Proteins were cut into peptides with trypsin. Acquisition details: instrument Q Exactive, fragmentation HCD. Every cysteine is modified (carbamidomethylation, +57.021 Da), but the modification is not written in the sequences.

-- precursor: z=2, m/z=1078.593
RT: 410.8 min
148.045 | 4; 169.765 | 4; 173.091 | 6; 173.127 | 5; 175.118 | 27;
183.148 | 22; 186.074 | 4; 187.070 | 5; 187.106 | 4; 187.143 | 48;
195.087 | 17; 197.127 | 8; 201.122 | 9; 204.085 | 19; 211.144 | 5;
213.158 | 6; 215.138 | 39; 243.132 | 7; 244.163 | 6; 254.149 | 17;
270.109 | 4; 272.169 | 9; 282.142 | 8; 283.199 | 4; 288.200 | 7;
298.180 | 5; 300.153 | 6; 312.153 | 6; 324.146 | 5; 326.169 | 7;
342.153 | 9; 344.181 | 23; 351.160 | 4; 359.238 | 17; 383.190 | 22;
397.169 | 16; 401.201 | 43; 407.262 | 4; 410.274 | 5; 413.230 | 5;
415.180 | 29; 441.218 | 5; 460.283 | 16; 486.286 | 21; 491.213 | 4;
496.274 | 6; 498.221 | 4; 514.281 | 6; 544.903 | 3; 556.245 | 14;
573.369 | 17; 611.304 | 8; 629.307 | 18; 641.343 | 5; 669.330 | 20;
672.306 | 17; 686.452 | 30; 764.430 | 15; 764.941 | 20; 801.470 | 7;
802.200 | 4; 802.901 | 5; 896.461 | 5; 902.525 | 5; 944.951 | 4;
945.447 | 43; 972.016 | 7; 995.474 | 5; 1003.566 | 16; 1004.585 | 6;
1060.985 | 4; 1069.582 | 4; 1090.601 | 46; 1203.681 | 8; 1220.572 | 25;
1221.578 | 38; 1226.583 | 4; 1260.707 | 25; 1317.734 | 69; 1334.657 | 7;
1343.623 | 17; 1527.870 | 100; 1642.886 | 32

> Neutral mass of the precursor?
2155.171 Da, found by subtracting 1.00728 from the m/z and multiplying the difference by 2.

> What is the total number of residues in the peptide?
The peptide has 21 residues.

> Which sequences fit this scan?
TLEGIDPLGGLSTTDILTAIR, probability 99%

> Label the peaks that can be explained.
y1 at 175.118; y2 at 288.200; y3 at 359.238; y4 at 460.283; y5 at 573.369; y6 at 686.452; y7 at 801.470; y8 at 902.525; y9 at 1003.566; y10 at 1090.601; y11 at 1203.681; y12 at 1260.707; y13 at 1317.734; y15 at 1527.870; y15(2+) at 764.430; y16 at 1642.886; b2 at 215.138; b3 at 344.181; b4 at 401.201; b5 at 514.281; b6 at 629.307; b9 at 896.461; b2-H2O at 197.127; b3-H2O at 326.169; b4-H2O at 383.190; b5-H2O at 496.274; b6-H2O at 611.304; a2 at 187.143; a5 at 486.286; precursor-H2O(2+) at 1069.582; int. TA at 173.091; int. LS-CO at 173.127; int. PL-CO at 183.148; int. EG at 187.070; int. LS at 201.122; int. PL at 211.144; int. LE at 243.132; int. LEG-H2O at 282.142; int. LEG at 300.153; int. EGID at 415.180

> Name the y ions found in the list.
y1, y2, y3, y4, y5, y6, y7, y8, y9, y10, y11, y12, y13, y15 and y16.

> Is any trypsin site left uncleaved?
It has none.